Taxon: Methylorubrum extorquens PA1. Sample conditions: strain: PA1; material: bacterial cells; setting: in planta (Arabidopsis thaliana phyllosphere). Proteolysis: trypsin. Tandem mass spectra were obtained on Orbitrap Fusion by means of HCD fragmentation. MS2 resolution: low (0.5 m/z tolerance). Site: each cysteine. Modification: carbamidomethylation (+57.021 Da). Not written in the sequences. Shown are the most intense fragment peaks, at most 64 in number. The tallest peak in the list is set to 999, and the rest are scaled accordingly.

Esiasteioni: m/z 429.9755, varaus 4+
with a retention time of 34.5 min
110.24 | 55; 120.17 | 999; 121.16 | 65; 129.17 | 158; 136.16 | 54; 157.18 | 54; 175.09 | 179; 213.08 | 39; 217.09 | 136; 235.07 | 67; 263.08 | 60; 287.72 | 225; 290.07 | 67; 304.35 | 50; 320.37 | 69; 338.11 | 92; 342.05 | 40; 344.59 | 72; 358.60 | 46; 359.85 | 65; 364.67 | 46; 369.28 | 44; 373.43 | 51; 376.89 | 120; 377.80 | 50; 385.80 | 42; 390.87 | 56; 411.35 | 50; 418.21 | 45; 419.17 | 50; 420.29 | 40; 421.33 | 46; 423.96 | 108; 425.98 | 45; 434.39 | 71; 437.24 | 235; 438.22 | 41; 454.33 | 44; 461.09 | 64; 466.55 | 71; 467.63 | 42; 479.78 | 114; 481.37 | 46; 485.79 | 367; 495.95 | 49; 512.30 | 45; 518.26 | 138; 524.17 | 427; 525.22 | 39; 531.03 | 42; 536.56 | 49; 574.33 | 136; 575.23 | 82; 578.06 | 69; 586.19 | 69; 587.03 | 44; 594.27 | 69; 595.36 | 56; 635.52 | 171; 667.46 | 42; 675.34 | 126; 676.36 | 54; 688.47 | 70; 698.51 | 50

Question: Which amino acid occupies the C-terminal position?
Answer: Arginine, written R.

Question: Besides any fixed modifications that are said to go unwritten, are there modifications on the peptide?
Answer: No, none to report.

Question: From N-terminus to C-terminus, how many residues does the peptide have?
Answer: 14 residues.

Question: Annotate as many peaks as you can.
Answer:
- y1 +R, 175.09
- y3 +FD, 437.24
- y4 +H, 574.33
- y4++, 287.72
- y5 +T, 675.34
- y5++, 338.11
- y10++, 635.52
- y10+++, 423.96
- y12+++ +GK, 485.79
- y13+++ +D, 524.17
- b2 +FD, 263.08
- imm. F, 120.17
- y3 iso1, 438.22
- y5 iso1, 676.36

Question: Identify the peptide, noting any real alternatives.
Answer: FDGKDRPLLTHFDR
Certainty: 99%

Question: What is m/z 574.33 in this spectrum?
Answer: Ion y4 is the peak at m/z 574.33: the last 4 residues (HFDR), charge 1+.